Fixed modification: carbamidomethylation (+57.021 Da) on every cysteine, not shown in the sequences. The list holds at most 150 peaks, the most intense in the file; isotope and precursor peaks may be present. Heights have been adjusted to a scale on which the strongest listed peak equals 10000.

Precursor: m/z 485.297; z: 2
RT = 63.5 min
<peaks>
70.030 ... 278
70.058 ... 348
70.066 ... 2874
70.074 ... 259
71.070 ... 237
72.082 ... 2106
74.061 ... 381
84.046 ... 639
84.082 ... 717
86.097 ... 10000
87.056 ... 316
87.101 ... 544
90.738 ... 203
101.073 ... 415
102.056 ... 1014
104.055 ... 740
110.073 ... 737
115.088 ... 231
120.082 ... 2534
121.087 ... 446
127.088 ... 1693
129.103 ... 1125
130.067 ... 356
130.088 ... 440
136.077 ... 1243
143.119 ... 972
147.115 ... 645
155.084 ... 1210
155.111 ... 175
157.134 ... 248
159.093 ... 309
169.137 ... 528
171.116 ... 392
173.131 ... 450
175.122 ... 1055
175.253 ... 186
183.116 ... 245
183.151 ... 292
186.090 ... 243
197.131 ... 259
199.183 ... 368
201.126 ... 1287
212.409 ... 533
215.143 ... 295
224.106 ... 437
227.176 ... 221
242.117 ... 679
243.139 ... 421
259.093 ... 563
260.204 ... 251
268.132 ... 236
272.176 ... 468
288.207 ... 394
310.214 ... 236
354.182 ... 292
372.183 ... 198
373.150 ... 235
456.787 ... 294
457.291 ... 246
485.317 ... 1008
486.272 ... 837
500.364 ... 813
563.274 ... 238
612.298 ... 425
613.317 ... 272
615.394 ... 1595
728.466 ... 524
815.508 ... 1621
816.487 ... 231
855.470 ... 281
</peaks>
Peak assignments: imm(P) at 70.066, imm(P) iso1 at 71.070, imm(V) at 72.082, imm(L/I) at 86.097, imm(L/I) iso1 at 87.101, a2 at 127.088, b2 at 155.084, internal-SL-CO at 173.131, y1 at 175.122, internal-SL-H2O at 183.116, internal-SL at 201.126, b3-H2O at 224.106, b3 at 242.117, y2 at 288.207, y8++ at 456.787, y8++ iso1 at 457.291, y4 at 500.364, y5 at 615.394, y7 at 815.508
Match: GPSLDLVLR (0.99)
Mods: none
Molecular formula: C43H76N12O13
From protein: Ribosome production factor 2 homolog (RPF2, Q9H7B2)
Position in protein: 218-226
Measured neutral mass: 968.579 Da
Stretches of unproven order: L6-V7

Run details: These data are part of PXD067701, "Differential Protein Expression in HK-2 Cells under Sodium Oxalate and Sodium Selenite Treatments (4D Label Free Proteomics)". The sample originates from Homo sapiens. Conditions of this sample: strain: HK-2; material: cells. Protease for the digest: trypsin. Spectra from Q Exactive, fragmentation method HCD.